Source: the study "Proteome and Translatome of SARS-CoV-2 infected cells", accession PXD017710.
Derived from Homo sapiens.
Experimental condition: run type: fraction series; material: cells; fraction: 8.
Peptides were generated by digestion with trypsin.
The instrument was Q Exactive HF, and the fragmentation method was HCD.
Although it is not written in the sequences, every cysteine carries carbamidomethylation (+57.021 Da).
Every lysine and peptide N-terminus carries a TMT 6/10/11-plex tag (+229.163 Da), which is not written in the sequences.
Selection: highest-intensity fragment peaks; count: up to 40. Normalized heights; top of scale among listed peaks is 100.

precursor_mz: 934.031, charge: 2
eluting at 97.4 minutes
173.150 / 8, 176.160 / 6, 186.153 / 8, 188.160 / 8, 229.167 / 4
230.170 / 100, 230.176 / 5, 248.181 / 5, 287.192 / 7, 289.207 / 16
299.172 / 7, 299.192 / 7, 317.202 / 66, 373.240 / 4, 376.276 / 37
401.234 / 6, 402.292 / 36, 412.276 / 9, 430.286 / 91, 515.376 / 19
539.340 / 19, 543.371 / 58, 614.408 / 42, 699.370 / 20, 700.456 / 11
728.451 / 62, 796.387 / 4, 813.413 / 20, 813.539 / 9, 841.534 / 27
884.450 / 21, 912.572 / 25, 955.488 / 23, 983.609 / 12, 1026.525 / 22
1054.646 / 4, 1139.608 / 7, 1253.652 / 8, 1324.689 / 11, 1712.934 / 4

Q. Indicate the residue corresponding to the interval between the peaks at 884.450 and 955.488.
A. The distance between the peaks is 71.038, which fits the residue mass of alanine (A), 71.037.

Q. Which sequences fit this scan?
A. SLIANLAAANCYK (prob. 99%)

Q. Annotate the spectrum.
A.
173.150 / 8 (n/a), 176.160 / 6 (n/a), 186.153 / 8 (n/a), 188.160 / 8 (n/a), 229.167 / 4 (n/a)
230.170 / 100 (intact tag), 230.176 / 5 (n/a), 248.181 / 5 (n/a), 287.192 / 7 (n/a), 289.207 / 16 (a(1))
299.172 / 7 (IAN internal), 299.192 / 7 (n/a), 317.202 / 66 (b(1)), 373.240 / 4 (n/a), 376.276 / 37 (y(1))
401.234 / 6 (n/a), 402.292 / 36 (a(2)), 412.276 / 9 (b(2)-H2O), 430.286 / 91 (b(2)), 515.376 / 19 (a(3))
539.340 / 19 (y(2)), 543.371 / 58 (b(3)), 614.408 / 42 (b(4)), 699.370 / 20 (y(3)), 700.456 / 11 (a(5))
728.451 / 62 (b(5)), 796.387 / 4 (y(4)-NH3), 813.413 / 20 (y(4)), 813.539 / 9 (a(6)), 841.534 / 27 (b(6))
884.450 / 21 (y(5)), 912.572 / 25 (b(7)), 955.488 / 23 (y(6)), 983.609 / 12 (b(8)), 1026.525 / 22 (y(7))
1054.646 / 4 (b(9)), 1139.608 / 7 (y(8)), 1253.652 / 8 (y(9)), 1324.689 / 11 (y(10)), 1712.934 / 4 (n/a)

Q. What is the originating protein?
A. Adenosine kinase (ADK, P55263), residues 150 to 162.

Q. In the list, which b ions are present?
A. b1, b2, b3, b4, b5, b6, b7, b8 and b9.

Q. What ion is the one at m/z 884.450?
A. The signal at m/z 884.450 is annotated y(5): the last 5 residues (ANCYK), charge 1+.

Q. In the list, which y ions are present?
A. y1, y2, y3, y4, y5, y6, y7, y8, y9 and y10.